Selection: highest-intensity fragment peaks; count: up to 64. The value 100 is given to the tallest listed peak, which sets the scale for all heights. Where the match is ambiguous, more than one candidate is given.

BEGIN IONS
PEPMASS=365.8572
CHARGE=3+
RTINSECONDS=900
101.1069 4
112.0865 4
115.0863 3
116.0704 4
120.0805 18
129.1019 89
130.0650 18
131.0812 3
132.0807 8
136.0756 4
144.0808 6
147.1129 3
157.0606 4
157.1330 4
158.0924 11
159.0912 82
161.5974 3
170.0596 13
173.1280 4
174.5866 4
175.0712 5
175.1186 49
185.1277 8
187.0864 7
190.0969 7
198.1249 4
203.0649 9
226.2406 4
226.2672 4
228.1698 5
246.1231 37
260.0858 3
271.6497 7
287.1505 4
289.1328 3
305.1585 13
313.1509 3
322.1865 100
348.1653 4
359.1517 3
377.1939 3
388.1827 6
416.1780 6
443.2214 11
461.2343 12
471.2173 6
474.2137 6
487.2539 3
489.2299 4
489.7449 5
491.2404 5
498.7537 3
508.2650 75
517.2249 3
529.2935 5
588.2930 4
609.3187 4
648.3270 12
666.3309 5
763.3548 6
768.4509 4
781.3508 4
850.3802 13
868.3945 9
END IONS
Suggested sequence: VKSDGTWFR (confidence 99%)
Modified residues: none; Molecular formula: C50H74N14O14; Theoretical neutral mass: 1094.5509 Da; Error: -1.0 ppm; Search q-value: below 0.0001; Measured neutral mass: 1094.550 Da
Labelled peaks: y2 = 322.1865, imm. W = 159.0912, y3 = 508.2650, y1 = 175.1186, y3-NH3(2+) = 246.1231, imm. F = 120.0805, y7-H2O = 850.3802, y4(2+) = 305.1585, y5-H2O = 648.3270, b8(2+) = 461.2343, y1-NH3 = 158.0924, y7 = 868.3945, int(SD) = 203.0649, int(KSDG) = 388.1827, y6-H2O = 763.3548, y3-NH3 = 491.2404, y8-H2O(2+) = 489.7449, b2 = 228.1698, y5 = 666.3309, int(SD-CO) = 175.0712, imm. R-NH3 = 112.0865, y6 = 781.3508, imm. K = 101.1069, y4 = 609.3187, b6 = 588.2930, y2(2+) = 161.5974, int(SDG) = 260.0858, y8(2+) = 498.7537, b5 = 487.2539

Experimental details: Peptides were generated by digestion with trypsin. Analysis was carried out on Orbitrap Exploris 480.